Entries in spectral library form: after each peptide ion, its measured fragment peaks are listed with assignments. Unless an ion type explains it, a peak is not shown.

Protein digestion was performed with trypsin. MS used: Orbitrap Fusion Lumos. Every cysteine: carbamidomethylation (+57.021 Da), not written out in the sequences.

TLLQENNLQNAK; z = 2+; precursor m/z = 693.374
101.071 9 immonium Q
129.102 8 y(1)-H2O
147.112 9 y(1)
187.144 100 a(2)
215.139 59 b(2)
218.150 9 y(2)
242.150 18 int(LQ)
328.222 8 b(3)
332.191 20 y(3)
371.192 14 int(LQE)
443.225 15 y(4)-NH3
460.251 20 y(4)
520.761 13 y(9)-H2O++
573.334 12 y(5)
687.379 12 y(6)
784.387 9 y(7)-NH3
801.422 30 y(7)
930.460 52 y(8)
1041.494 31 y(9)-NH3
1058.520 30 y(9)
1171.601 17 y(10)
Confidence: high

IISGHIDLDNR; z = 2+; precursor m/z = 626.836
110.071 8 immonium H
175.119 5 y(1)
195.088 4 int(GH)
199.180 30 a(2)
223.155 2 int(HI-CO)
227.175 8 b(2)
251.150 3 int(HI)
264.109 2 int(SGH-H2O)
272.135 5 y(2)-NH3
282.119 13 int(SGH)
289.161 50 y(2)
395.203 8 int(ISGH)
404.188 3 y(3)
480.293 10 a(5)
508.287 11 b(5)
517.272 16 y(4)
593.376 2 a(6)
621.370 4 b(6)
632.299 30 y(5)
736.398 4 b(7)
745.383 31 y(6)
882.441 28 y(7)
939.463 22 y(8)
964.507 7 b(9)
1009.473 5 y(9)-NH3
1026.494 100 y(9)
1139.578 21 y(10)
Confidence: high

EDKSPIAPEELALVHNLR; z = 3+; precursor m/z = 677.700
175.119 5 y(1)
183.149 13 int(PI-CO)
199.107 5 int(PE-CO)
211.144 11 int(PI)
227.102 11 int(PE)
280.164 4 int(SPI-H2O)
282.181 13 int(PIA)
298.176 6 int(SPI)
355.161 6 b(3)-H2O
356.144 23 b(3)-NH3
369.213 7 int(SPIA)
373.171 6 b(3)
402.245 12 y(3)
427.181 5 int(APEE)
442.193 18 b(4)-H2O
460.203 16 b(4)
469.229 7 int(PEEL)
539.305 52 y(4)
638.373 48 y(5)
652.327 5 b(6)-H2O
723.368 22 b(7)-H2O
741.378 14 b(7)
751.456 49 y(6)
822.494 60 y(7)
935.578 27 y(8)
967.472 5 b(9)
1064.620 19 y(9)
1078.501 8 b(10)-H2O
1096.514 15 b(10)
1193.663 11 y(10)
1290.714 100 y(11)
1361.751 46 y(12)
1571.889 23 y(14)
1658.923 6 y(15)
Confidence: high

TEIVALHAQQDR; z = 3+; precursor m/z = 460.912
102.055 3 immonium E
110.071 14 immonium H
171.112 4 int(VA)
175.119 10 y(1)
185.165 13 int(IV-CO)
203.102 48 a(2)
209.103 3 int(HA)
213.087 3 b(2)-H2O
213.159 12 int(IV)
223.155 3 int(LH-CO)
231.097 33 b(2)
251.150 4 int(LH)
284.196 13 int(IVA)
322.187 7 int(ALH)
418.204 4 y(3)
421.256 3 int(VALH)
546.262 16 y(4)
617.299 54 y(5)
754.358 100 y(6)
867.442 31 y(7)
938.479 61 y(8)
1037.547 33 y(9)
1150.631 15 y(10)
1261.662 3 y(11)-H2O
Confidence: high

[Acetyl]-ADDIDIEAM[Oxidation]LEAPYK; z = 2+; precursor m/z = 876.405
114.054 24 b(1)
147.112 30 y(1)
201.123 14 int(DI-CO)
203.066 16 int(DD-CO)
229.080 22 b(2)
229.118 12 int(DI)
231.060 51 int(DD)
261.124 14 int(M[Oxidation]L)
310.175 19 y(2)
316.113 16 a(3)
332.160 12 int(APY)
344.108 83 b(3)
344.144 11 int(DDI)
407.227 100 y(3)
429.201 33 a(4)
457.195 68 b(4)
459.174 27 int(DDID)
478.259 58 y(4)
572.222 33 b(5)
607.310 12 y(5)
685.303 22 b(6)
803.432 16 y(7)-CH4SO
814.350 12 b(7)
867.425 12 y(7)
874.469 22 y(8)-CH4SO
885.375 11 b(8)
938.464 26 y(8)
1003.506 28 y(9)-CH4SO
1067.515 35 y(9)
1180.594 11 y(10)
1295.620 25 y(11)
Confidence: high